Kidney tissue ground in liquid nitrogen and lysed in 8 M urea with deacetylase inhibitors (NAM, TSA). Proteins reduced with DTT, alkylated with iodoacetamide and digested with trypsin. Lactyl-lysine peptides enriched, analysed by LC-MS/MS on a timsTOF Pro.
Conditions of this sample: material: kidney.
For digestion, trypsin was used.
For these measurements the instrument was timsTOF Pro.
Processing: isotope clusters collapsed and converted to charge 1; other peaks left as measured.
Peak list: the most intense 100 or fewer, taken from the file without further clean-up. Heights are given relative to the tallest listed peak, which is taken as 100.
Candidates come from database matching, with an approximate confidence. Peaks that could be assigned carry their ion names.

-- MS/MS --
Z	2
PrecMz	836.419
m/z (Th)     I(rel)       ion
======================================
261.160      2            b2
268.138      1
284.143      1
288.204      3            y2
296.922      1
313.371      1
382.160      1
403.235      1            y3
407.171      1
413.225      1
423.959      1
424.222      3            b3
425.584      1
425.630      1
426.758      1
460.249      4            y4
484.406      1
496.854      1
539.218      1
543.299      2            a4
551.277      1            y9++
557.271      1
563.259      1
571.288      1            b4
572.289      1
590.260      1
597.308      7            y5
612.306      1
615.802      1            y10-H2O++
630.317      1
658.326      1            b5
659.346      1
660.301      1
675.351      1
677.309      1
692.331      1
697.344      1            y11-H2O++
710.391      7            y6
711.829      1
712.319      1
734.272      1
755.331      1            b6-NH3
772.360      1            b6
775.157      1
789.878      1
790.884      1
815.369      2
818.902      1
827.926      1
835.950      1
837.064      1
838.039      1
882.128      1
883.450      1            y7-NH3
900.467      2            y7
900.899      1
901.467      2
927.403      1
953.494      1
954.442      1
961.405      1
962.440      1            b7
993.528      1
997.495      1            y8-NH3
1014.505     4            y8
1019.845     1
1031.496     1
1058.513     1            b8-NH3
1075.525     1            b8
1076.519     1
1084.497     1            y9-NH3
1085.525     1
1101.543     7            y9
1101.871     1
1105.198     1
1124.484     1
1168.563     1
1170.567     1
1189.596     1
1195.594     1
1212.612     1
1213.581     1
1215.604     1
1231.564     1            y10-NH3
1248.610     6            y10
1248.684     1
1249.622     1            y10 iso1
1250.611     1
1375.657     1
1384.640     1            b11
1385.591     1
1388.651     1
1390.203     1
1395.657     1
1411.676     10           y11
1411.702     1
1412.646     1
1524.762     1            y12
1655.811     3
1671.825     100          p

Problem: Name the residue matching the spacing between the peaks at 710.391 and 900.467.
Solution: Observed 190.076, residue mass 190.074, matched to tryptophan (W) with oxidation to kynurenine.

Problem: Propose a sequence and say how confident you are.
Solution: FLYFSNW[Trp->Kynurenin]LHGDIR
Estimated confidence: fairly confident

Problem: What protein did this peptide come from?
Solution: Selenium-binding protein 2 (Selenbp2, Q63836), residues 321 to 333 (other genes whose proteins hold it: 1).

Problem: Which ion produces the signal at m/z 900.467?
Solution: Assignment for m/z 900.467: y7, i.e. the last 7 residues (WLHGDIR), charge 1+.